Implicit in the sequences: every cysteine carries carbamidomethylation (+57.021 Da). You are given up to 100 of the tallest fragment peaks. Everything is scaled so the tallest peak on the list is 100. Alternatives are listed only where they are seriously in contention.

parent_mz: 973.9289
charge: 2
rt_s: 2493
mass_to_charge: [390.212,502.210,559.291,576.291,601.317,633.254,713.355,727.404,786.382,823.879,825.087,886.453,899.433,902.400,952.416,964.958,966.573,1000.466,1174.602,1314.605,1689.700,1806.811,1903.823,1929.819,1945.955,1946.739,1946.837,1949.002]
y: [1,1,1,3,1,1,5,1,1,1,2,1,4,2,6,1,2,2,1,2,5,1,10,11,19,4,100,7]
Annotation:
713.355: y(5)
1689.700: y(13)
899.433: y(6)
576.291: y(4)
1000.466: y(7)
1314.605: y(10)
633.254: b(5)
502.210: b(4)
390.212: y(3)
Ranking: {"(+43.01)-TLDEMAQDTWHWQSR": 0.40}

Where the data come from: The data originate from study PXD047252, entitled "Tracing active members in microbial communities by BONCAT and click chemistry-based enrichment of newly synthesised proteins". The study covers Saccharomyces cerevisiae and Escherichia coli str. K-12 substr. W3110. enzyme=trypsin. What were the spectra measured on? Bruker Daltonics timsTOF series.